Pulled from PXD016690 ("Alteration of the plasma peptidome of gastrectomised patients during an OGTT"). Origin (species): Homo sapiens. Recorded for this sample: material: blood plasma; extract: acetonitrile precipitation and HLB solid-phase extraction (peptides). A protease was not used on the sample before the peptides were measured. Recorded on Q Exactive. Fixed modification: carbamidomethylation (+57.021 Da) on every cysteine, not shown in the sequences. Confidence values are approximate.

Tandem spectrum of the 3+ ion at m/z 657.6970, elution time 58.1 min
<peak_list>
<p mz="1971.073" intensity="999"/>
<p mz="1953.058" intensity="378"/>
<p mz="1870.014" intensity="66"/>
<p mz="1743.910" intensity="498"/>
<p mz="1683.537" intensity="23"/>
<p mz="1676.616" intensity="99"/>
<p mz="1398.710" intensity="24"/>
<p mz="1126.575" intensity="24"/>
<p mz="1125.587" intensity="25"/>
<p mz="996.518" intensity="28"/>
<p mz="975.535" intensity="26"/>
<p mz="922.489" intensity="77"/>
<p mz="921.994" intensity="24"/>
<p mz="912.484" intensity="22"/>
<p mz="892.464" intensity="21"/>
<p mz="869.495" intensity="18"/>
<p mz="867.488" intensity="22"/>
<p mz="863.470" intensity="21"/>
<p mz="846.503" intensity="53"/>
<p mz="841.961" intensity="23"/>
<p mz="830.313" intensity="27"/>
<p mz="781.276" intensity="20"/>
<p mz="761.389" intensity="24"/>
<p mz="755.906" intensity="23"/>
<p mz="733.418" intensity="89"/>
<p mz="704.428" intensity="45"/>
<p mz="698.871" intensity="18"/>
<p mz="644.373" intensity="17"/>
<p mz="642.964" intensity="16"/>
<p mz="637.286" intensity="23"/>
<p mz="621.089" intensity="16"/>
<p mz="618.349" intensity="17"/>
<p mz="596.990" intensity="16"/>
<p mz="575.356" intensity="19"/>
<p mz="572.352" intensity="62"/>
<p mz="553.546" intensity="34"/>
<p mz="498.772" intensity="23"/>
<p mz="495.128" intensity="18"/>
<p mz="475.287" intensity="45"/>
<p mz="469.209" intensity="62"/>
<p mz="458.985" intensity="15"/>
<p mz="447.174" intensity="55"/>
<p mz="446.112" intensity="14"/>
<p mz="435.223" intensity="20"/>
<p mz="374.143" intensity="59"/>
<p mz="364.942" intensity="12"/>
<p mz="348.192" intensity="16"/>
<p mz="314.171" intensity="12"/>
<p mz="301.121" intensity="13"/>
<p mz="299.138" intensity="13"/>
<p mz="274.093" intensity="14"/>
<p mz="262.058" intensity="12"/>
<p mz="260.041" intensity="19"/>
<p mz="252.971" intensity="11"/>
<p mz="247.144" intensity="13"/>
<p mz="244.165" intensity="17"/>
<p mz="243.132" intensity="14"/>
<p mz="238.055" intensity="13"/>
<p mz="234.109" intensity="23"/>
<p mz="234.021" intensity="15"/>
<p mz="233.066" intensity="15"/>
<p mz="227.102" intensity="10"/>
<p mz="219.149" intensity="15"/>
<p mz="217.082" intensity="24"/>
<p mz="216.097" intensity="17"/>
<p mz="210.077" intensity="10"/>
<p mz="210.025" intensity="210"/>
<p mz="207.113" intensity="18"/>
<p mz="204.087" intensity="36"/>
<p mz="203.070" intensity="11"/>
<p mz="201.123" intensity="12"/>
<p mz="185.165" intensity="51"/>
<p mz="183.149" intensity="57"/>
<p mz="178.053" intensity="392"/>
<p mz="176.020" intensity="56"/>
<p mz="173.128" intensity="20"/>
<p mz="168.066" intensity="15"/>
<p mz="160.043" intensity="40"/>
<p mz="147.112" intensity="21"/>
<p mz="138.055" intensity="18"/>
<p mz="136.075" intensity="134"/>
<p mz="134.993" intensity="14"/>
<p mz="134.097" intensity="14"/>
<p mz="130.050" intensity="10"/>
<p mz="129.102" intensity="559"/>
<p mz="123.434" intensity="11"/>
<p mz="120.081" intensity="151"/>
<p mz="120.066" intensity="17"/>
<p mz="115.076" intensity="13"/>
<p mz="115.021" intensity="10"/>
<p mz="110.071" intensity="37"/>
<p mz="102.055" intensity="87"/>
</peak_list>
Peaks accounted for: 120.066: y1+ +T | 234.109: y2+ +N | 475.287: y4+ +KL | 704.428: y6+ +TK | 867.488: y7+ +Y | 996.518: y8+ +E | 498.772: y8++ | 1125.587: y9+ +E | 698.871: y12++ +SAL | 1743.910: y15+ +SFL | 921.994: y16++ +V | 575.356: b5+ | 733.418: b7+ +SA | 846.503: b8+ +L | 975.535: b9+ +E | 869.495: b15++ | 102.055: y1-H2O+ | 216.097: y2-H2O+ | 217.082: y2-NH3+ | 863.470: y15-H2O++ | 644.373: b6-H2O+ | 1971.073: p+ | 314.171: internal ALE | 348.192: internal SFL | 435.223: internal SFLS | 120.081: Imm-F | 136.075: Imm-Y
Proposed peptide: KVSFLSALEEYTKKLNT - 0.99
PTMs: none
Formula: C90H147N21O28
Error: -1.7 ppm
Intensity explained: 44%
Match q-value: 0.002
Source protein: Apolipoprotein A-I (APOA1, P02647)
Order taken from the database: S3-L5, S6-A7, T12-K13, K14-L15